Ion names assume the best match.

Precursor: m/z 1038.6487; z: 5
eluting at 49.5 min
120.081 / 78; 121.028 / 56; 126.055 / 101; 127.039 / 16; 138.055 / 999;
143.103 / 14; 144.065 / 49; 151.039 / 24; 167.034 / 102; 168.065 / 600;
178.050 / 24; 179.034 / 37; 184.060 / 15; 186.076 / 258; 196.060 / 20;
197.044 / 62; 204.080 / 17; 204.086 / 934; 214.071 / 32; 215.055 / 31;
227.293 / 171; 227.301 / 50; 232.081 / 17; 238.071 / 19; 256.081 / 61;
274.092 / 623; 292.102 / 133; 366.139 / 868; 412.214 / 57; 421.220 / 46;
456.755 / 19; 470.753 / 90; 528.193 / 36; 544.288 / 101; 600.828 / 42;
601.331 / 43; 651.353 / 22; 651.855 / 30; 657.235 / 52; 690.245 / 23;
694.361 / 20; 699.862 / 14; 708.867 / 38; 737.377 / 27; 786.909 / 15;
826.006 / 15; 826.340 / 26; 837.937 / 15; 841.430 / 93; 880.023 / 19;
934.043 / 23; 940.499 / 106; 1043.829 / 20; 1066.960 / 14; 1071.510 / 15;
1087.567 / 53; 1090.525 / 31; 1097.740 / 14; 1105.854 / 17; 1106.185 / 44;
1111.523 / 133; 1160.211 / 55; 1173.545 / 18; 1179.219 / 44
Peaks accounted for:
m/z 694.361: b6
m/z 841.430: b7 +F
m/z 421.220: b7++
m/z 940.499: b8 +V
m/z 470.753: b8++
m/z 1087.567: b9 +F
m/z 544.288: b9++
m/z 600.828: b10++ +L
m/z 651.353: b11++ +T
m/z 708.867: b12++ +D
m/z 737.377: b13++ +G
m/z 786.909: b14++ +V
m/z 412.214: b7-H2O++
m/z 699.862: b12-H2O++
m/z 138.055: ox HexNAc fragment
m/z 144.065: ox HexNAc fragment
m/z 168.065: ox HexNAc-2H2O
m/z 186.076: ox HexNAc-H2O
m/z 204.086: ox HexNAc
m/z 274.092: ox NeuAc-H2O
m/z 292.102: ox NeuAc
m/z 366.139: ox HexHexNAc
m/z 528.193: ox Hex2HexNAc
m/z 657.235: ox HexHexNAcNeuAc
m/z 1043.829: Y0+++
m/z 1111.523: Y1+++
m/z 1160.211: Y1+Fuc+++
m/z 1179.219: Y2+++
m/z 120.081: Imm-F
m/z 601.331: b10++ isotope
m/z 651.855: b11++ isotope
Best hit: RHAELSFVFLTDGVTGN[Glycan:HexNAc4Hex5Fuc1NeuAc1]DSLHESAHSM[Oxidation]R (90%)
Modifications: an N-glycan of composition HexNAc4Hex5Fuc1NeuAc1 on N17 and oxidation on M27
Precursor error: -0.2 ppm
Bonds covered: 9 of 27
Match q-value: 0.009
Taxon: Homo sapiens

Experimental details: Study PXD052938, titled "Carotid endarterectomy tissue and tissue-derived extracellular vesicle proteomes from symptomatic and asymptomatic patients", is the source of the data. Species: Homo sapiens. The proteins had been digested by trypsin. Fragmentation: HCD; instrument: Orbitrap Exploris 480.